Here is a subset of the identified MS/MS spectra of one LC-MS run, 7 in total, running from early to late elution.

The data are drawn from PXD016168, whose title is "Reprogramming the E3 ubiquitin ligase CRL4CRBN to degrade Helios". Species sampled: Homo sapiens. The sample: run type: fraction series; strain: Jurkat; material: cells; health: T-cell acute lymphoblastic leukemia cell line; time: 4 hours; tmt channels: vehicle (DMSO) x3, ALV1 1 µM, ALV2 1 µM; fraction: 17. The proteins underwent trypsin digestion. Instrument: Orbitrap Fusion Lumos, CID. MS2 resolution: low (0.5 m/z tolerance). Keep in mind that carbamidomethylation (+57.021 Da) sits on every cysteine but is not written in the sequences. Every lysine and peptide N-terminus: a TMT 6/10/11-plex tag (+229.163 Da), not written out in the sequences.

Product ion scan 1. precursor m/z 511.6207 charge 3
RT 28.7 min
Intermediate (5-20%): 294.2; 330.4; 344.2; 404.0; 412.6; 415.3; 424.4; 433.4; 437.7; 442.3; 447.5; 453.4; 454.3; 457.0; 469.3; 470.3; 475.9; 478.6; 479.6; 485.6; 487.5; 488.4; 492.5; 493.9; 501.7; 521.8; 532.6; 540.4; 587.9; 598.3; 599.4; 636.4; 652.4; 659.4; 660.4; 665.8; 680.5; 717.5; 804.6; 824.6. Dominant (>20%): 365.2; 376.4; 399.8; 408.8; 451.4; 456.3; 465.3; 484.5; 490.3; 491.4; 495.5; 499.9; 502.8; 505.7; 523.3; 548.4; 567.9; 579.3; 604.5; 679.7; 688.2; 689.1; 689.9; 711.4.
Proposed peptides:
1. SHM[+15.9949]QSIIDK (95%)
Fragment ions:
365.2,b4++
376.4,y1+
408.8,b5++
465.3,b6++
491.4,y2+
492.5,y2+ isotope
505.7,p-H2O+++
521.8,b7++
540.4,y7++
579.3,b8++
604.5,y3+
717.5,y4+
804.6,y5+

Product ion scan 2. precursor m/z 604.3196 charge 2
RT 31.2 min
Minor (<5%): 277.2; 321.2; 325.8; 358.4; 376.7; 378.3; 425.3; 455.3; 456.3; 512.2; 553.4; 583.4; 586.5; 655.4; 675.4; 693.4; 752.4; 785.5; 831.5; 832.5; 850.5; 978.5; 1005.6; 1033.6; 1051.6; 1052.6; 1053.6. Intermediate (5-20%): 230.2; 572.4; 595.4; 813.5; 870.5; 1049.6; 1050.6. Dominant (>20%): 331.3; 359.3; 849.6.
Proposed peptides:
1. EPPPYGYR (99%)
Fragment ions:
331.3,a1+
359.3,b1+
376.7,y6++
378.3,y3-NH3+
425.3,y7++
456.3,b2+
553.4,b3+
595.4,p-H2O++
655.4,y5+
752.4,y6+
813.5,b5+
832.5,y7-NH3+
849.6,y7+
850.5,y7+ isotope
870.5,b6+
1033.6,b7+

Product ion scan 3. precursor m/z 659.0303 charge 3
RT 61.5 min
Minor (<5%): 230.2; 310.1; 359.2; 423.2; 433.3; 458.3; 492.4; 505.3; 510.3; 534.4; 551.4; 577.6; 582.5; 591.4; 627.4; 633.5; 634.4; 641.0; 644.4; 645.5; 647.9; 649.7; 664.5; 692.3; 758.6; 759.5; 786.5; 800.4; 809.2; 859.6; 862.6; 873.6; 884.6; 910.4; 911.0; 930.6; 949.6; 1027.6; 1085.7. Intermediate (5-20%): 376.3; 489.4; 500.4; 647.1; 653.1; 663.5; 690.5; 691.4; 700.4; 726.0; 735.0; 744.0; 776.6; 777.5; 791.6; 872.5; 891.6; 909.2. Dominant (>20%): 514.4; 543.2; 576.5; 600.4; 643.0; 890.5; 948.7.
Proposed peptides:
1. ETTESLHGDISSLK (99%)
Fragment ions:
376.3,y1+
489.4,y2+
514.4,b7++
543.2,b8++ or y8++
576.5,y3+
577.6,y3+ isotope
634.4,y10-H2O++
645.5,y4-H2O+
663.5,y4+
664.5,y4+ isotope
690.5,b4+
691.4,b11-H2O++
700.4,b11++
735.0,b12-H2O++
744.0,b12++
776.6,y5+
791.6,b13-H2O++
809.2,y13++
862.6,a6+
872.5,b6-H2O+
890.5,b6+
891.6,y6+
948.7,y7+
949.6,y7+ isotope
1027.6,b7+
1085.7,y8+

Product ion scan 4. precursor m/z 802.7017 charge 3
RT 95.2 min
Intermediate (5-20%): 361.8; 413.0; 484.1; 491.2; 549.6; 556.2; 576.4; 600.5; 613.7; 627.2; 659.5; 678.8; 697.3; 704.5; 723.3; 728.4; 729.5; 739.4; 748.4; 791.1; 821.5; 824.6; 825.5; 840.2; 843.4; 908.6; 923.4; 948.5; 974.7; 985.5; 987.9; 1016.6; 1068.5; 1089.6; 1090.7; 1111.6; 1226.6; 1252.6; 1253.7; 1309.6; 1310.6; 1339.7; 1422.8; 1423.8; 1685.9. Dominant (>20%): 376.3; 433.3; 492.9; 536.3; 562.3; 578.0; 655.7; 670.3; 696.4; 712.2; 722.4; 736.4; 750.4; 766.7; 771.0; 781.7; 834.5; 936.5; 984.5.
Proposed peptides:
1. EQIQMDDYGLCQCCK (99%)
Fragment ions:
376.3,y1+
413.0,y4++
492.9,y5++
536.3,y2+
578.0,y7++
600.5,b3+
627.2,b8++
655.7,b9++
659.5,y8++
696.4,y3+
697.3,y3+ isotope
712.2,b10++
728.4,b4+
729.5,b4+ isotope
824.6,y4+
840.2,y11++
974.7,b6+
984.5,y5+
985.5,y5+ isotope
1089.6,b7+
1252.6,b8+
1309.6,b9+
1310.6,b9+ isotope
1422.8,b10+
1423.8,b10+ isotope

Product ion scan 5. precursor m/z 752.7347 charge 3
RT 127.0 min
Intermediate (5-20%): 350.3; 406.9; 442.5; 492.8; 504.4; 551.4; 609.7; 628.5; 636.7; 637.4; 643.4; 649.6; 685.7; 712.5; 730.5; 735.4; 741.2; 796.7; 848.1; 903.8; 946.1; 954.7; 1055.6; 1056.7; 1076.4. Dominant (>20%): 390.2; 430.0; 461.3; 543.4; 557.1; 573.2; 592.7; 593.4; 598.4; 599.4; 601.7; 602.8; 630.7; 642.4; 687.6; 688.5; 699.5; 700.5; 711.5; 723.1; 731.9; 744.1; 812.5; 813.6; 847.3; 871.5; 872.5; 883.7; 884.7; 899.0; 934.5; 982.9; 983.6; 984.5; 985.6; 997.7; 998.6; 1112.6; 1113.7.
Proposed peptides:
1. NQAVGLANFGALCLHAGASR (99%)
Fragment ions:
390.2,y4+
461.3,y5+
492.8,y9++
543.4,b3+
557.1,y11++
598.4,y6+
599.4,y6+ isotope
601.7,b10++
630.7,y12++
642.4,b4+
643.4,b4+ isotope
687.6,y13++
699.5,b5+
711.5,y7+
712.5,y7+ isotope
723.1,y14++
812.5,b6+
871.5,y8+
872.5,y8+ isotope
883.7,b7+
899.0,b15++
984.5,y9+
985.6,y9+ isotope
997.7,b8+
1055.6,y10+
1112.6,y11+

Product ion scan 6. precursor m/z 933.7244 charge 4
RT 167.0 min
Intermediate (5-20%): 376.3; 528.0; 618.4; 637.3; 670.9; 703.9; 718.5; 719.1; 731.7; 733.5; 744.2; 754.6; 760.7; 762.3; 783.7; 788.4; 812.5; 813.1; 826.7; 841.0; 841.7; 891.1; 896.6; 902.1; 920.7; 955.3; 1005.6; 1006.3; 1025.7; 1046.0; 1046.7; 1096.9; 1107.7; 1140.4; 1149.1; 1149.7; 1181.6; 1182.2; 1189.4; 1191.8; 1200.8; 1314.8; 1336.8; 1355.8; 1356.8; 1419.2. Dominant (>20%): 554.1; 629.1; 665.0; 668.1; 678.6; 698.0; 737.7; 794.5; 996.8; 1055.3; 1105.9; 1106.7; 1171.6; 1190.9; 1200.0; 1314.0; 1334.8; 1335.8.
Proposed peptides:
1. QHESTIESDVPIDVETVTSTPMPLYDNQK (98%)
Fragment ions:
376.3,y1+
528.0,b7++
554.1,y7++
618.4,y3+
629.1,b9++
668.1,y9++
678.6,b10++
718.5,y10++
733.5,y4+
783.7,b12++
841.0,b13++
896.6,y5+
955.3,b15++
996.8,b16-H2O++
1005.6,b16++
1046.0,b17-H2O++
1055.3,b17++
1105.9,b18++
1106.7,y7+
1107.7,y7+ isotope
1149.1,b19++
1189.4,y19++
1200.0,b20++
1314.0,b22++
1334.8,y9+
1335.8,y9+ isotope
1355.8,b10+
1356.8,b10+ isotope
1419.2,b24++

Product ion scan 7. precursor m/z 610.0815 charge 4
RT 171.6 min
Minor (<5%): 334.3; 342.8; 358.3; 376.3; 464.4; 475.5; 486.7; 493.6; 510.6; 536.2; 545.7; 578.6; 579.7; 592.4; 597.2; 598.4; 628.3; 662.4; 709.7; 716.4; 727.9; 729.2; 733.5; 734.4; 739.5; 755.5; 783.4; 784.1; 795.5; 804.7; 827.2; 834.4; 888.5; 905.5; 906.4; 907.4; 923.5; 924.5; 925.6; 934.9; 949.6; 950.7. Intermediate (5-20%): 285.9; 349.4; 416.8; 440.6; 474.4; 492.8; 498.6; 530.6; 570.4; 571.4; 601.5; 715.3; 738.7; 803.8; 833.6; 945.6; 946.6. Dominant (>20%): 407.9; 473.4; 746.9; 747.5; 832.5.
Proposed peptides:
1. EVTSSVLPNDFFSTNPPK (90%)
Fragment ions:
285.9,y3++
358.3,y1-H2O+
376.3,y1+
416.8,b6++
473.4,y2+
474.4,y2+ isotope
570.4,y3+
571.4,y3+ isotope
733.5,b5+
734.4,b5+ isotope
746.9,y11++
803.8,y12++
832.5,b6+
833.6,b6+ isotope
945.6,b7+